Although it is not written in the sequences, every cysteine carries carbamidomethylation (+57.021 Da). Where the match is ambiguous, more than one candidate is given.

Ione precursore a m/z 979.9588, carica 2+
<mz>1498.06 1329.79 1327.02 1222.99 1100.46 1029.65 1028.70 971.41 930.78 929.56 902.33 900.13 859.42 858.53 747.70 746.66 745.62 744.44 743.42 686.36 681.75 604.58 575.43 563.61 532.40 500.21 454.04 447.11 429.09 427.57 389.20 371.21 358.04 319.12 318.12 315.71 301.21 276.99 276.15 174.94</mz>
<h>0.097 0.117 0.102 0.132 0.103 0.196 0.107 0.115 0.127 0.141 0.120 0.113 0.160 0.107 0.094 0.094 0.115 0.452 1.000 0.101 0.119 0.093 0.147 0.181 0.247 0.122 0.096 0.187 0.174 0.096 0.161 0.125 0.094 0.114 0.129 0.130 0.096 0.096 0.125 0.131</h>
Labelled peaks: y(2) +TR 276.15; y(3) +L 389.20; y(5) +GE 575.43; y(7) +PA 743.42; y(8) +D 858.53; y(9) +A 929.56; y(10) +V 1028.70; b(3) +MAD 318.12; b(4) +E 447.11; y(3)-H2O 371.21; y(4)-H2O 500.21; b(4)-H2O 429.09; a(5) 532.40; y(1) or a(2) 174.94; y(7) iso1 744.44
Interpretation: MADEIANDAVADPAGELTR
Conf.: 99%
PTMs: none
Calculated mass: 1957.9051 Da
Precursor mass error: -1.1 ppm
Matched intensity: 54%
Backbone bonds with an ion: 9 of 18
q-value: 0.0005
Precursor neutral mass: 1957.903 Da
Residues whose order the peaks leave open: M1-D3, I5-A9, P13-A14, G15-E16, T18-R19

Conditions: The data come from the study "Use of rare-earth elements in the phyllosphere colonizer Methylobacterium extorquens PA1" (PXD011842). Organism: Methylorubrum extorquens PA1. Digest: trypsin. Acquired on Orbitrap Fusion with HCD. Fragment masses are of low resolution, good to about 0.5 m/z.